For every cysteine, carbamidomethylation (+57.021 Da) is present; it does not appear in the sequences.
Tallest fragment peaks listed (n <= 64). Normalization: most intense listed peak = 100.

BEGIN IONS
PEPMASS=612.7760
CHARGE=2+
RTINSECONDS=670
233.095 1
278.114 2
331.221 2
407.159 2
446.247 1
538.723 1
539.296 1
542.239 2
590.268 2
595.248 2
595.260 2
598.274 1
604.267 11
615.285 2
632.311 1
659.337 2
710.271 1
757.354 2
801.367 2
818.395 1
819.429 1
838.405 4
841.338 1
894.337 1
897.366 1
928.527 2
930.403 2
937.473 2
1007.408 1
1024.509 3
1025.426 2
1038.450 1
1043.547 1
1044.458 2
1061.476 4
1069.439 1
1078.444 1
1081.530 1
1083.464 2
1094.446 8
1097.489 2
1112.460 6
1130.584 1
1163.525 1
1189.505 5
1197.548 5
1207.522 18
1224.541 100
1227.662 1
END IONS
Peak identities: 278.114 [b2+]; 331.221 [y2+]; 407.159 [b3+]; 446.247 [y3+]; 604.267 [p-NH3++]; 615.285 [y5-NH3+]; 632.311 [y5+]; 801.367 [y6-NH3+]; 818.395 [y6+]; 894.337 [b7+]; 930.403 [y7-NH3+]; 1044.458 [y8-NH3+]; 1061.476 [y8+]; 1224.541 [p+]
Leading candidate: YNEWADDRR
Posterior probability: 99%
Elemental formula: C52H73N17O18 | Monoisotopic mass: 1223.5319 Da | Precursor mass error: +4.5 ppm | Backbone bonds with an ion: 6 of 8 | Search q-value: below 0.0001 | Measured neutral mass: 1223.537 Da | Residues whose order the peaks leave open: A5-D6

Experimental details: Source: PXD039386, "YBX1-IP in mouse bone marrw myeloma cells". The sample comes from Mus musculus. Sample conditions: material: bone marrow myeloma cells; treatment: immunoprecipitation with anti-YBX1 antibody; extract: YBX1 immunoprecipitate, in-gel trypsin digest. The proteins had been digested by trypsin. Setup: Q Exactive HF, CID.